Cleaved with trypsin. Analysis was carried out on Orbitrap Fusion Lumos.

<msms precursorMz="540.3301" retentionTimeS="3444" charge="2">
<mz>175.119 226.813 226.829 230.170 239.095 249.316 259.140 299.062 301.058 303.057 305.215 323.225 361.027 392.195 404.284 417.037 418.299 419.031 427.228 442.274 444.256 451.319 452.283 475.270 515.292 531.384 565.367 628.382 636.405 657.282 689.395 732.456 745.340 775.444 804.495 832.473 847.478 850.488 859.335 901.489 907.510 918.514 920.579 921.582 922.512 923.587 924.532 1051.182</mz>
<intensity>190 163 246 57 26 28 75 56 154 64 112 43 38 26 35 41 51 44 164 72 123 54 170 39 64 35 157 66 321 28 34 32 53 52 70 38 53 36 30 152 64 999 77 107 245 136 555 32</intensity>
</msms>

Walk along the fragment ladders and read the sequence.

The 2+ precursor at m/z 540.3301 corresponds to a neutral mass of 1078.646 Da.

The y series goes from the C-terminus, and its starting value is water plus a proton (19.018):
y1 175.119: +156.101 = R
y(n) 444.256: +269.137 = an unread stretch
y(n) 515.292: +71.036 = A
y(n) 628.382: +113.090 = L/I
Delta mass, final y ion to intact peptide (MH+): 451.27 = F with the terminal +304.21

b series from the N-terminal end, starting value H+ (1.007):
b1 452.283: +451.276 = F with the terminal +304.21
b2 565.367: +113.084 = L/I
b3 636.405: +71.038 = A
b5 804.495: +168.090 = a gap that fits A + P (order open)
Going from the last b ion to the whole peptide (MH+ minus water): 257.15 = a gap that fits R + T (order open)

Between the cleavages of b 804.495 and y 175.119, by the precursor mass: 101.05 = T

These singly charged ions give only part of the sequence: (tmtpro)-FLA(168.090 Da)TR. L is written for L/I.

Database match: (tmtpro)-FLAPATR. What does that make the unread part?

Gap 168.090 -> PA (168.090)
Its calculated mass is 1078.646 Da, and the precursor gives 1078.646.

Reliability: 99%
Annotation: 175.119 y1, 444.256 y4, 515.292 y5, 628.382 y6, 452.283 b1, 565.367 b2, 636.405 b3, 804.495 b5, 259.140 y2-NH3, 427.228 y4-NH3, 305.215 cleaved tag